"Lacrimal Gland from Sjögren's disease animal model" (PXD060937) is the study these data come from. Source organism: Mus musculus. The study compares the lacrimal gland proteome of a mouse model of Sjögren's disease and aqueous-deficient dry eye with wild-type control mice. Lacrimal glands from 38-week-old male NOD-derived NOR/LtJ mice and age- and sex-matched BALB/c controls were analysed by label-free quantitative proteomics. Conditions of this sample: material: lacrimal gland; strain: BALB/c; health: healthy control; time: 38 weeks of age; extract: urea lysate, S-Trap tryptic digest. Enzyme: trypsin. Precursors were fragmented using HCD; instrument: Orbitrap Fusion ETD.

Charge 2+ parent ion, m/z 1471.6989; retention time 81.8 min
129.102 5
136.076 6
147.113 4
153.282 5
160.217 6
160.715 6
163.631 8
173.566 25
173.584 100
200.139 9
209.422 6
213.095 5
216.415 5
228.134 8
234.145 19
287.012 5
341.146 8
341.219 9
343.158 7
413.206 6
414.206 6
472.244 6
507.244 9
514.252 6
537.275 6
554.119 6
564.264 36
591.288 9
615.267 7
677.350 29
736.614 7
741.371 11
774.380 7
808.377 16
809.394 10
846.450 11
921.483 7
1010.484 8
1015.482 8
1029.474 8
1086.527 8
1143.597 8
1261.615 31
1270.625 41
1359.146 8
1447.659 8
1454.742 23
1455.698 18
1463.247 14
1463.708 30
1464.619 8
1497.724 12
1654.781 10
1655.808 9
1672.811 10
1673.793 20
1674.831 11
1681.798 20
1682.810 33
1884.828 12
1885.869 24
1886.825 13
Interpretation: NIFSFYLNRDPEGQPGGELMLGGTDSK, probability 90%
Formula: C129H196N34O43S | Theoretical neutral mass: 2941.3916 Da | Precursor mass error: -2.8 ppm | Explained intensity: 38% | Cleavages seen: 11 of 26 | Observed mass: 2941.383 Da
Marked peaks:
y1-18	129.102
imm. Y	136.076
y1	147.113
a2	200.139
b2	228.134
y2	234.145
internal PGGE	341.146
y5	507.244
y6	564.264
b5-18	591.288
y7	677.350
y8	808.377
y9	921.483
y20^2+	1029.474
y13	1261.615
b10	1270.625
y17-18	1654.781
y17	1672.811
b14	1681.798
b14 isotope	1682.810